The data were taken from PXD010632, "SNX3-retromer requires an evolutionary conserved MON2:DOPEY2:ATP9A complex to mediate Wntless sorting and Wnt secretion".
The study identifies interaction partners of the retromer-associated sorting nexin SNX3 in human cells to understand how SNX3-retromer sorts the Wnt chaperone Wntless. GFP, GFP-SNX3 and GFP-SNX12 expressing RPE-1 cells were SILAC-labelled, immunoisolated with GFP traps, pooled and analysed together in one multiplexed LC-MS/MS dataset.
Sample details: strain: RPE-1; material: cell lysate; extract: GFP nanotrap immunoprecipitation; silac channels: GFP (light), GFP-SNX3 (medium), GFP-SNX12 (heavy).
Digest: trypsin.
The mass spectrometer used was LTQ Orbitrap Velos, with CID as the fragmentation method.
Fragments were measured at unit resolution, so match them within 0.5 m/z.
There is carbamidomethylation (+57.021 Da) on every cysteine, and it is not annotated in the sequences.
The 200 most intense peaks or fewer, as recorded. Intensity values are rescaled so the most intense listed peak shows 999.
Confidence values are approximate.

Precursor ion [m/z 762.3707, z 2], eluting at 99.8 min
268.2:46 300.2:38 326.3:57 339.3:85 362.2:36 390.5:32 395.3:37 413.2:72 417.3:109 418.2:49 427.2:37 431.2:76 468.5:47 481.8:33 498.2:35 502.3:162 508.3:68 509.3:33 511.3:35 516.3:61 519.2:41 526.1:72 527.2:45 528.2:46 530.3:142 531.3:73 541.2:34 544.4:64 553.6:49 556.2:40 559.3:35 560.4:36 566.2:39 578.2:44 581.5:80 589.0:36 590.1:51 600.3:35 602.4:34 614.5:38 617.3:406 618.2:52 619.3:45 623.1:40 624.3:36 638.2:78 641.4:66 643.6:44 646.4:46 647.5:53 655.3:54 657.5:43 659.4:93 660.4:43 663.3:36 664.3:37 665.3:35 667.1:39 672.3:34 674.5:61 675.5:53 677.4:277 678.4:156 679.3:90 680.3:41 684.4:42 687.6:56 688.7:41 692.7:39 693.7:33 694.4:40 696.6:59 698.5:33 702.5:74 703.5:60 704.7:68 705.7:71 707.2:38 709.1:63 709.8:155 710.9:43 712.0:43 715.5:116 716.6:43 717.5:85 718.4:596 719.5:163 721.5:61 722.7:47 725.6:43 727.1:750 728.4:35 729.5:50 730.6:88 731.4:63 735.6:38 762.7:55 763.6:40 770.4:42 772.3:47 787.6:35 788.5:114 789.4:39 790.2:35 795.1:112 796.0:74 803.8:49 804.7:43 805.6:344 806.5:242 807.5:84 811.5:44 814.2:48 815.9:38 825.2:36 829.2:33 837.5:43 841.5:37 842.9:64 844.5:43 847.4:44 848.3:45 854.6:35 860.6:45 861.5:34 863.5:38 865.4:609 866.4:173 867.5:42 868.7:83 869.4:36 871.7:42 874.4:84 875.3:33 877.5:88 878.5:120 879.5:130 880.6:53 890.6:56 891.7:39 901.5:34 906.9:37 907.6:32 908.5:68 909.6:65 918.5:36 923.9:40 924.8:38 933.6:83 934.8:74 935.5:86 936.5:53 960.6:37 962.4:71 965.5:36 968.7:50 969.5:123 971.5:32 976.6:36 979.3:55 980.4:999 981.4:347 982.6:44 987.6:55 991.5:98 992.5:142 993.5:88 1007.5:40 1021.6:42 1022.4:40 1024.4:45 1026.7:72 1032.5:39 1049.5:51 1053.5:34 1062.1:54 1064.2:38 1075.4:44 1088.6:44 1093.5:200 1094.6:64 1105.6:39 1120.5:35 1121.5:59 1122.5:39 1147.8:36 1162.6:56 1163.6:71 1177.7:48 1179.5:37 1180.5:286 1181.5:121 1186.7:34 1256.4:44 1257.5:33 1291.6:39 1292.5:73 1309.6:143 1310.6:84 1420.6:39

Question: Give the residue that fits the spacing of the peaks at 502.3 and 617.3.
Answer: It works out to 115.0, which fits aspartate (D) (residue mass 115.0).

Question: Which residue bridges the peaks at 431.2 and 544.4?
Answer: Taking the difference yields 113.2, in agreement with leucine or isoleucine (L/I), residue mass 113.1.

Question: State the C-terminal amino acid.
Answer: That is arginine (R).

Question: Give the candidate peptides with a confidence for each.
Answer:
1. LTESLDFTDYASR(+6.02), 0.99

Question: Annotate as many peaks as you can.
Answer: 268.2 y(2) | 339.3 y(3) | 502.3 y(4) | 617.3 y(5) | 718.4 y(6) | 865.4 y(7) | 980.4 y(8) | 1093.5 y(9) | 1180.5 y(10) | 1309.6 y(11) | 431.2 b(4) | 544.4 b(5) | 659.4 b(6) | 600.3 y(5)-NH3 | 847.4 y(7)-H2O | 962.4 y(8)-H2O | 1162.6 y(10)-H2O | 1291.6 y(11)-H2O | 326.3 b(3)-H2O | 413.2 b(4)-H2O | 788.5 b(7)-H2O | 516.3 a(5) | 618.2 y(5) M+1 | 660.4 b(6) M+1 | 719.5 y(6) M+1 | 789.4 b(7)-H2O M+1 | 866.4 y(7) M+1 | 981.4 y(8) M+1 | 1094.6 y(9) M+1 | 1181.5 y(10) M+1 | 1310.6 y(11) M+1

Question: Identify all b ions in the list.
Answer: b4, b5 and b6.

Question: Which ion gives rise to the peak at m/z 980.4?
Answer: m/z 980.4 is due to y(8), that is, the last 8 residues (DFTDYASR), charge 1+.

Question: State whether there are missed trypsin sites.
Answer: Zero missed sites.